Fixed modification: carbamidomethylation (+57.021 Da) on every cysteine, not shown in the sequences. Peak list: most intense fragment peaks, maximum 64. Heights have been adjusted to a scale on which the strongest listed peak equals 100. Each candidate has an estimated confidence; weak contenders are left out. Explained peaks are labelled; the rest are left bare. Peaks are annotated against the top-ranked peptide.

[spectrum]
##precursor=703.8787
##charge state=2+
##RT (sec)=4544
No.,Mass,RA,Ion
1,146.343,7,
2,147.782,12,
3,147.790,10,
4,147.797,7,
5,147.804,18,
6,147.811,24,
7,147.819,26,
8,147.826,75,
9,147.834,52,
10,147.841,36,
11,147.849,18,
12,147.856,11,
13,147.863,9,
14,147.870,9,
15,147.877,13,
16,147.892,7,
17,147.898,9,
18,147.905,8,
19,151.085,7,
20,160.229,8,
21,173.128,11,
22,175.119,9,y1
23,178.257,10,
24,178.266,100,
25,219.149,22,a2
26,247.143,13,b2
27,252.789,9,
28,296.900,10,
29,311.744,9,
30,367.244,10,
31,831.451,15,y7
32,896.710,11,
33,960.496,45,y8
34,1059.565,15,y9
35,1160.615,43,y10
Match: FVTVEELLETAR - strong, 90%
Chemical formula: C63H103N15O21
Calculated monoisotopic mass: 1405.7453 Da
Bond coverage: 5 of 11
Precursor neutral mass: 1405.743 Da

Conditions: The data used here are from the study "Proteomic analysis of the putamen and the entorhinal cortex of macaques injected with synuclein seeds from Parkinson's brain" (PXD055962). Baboons were injected in the striatum with small or large alpha-synuclein proteopathic seeds purified from Parkinson's disease brains to study prion-like spreading in primates. Proteomics of the putamen (local) and entorhinal cortex (distant) was performed to assess temporal and spatial responses to seed injection. The sample: organism: Papio (baboon). Protease for the digest: trypsin. Instrument: Orbitrap Fusion Lumos; fragmentation: HCD.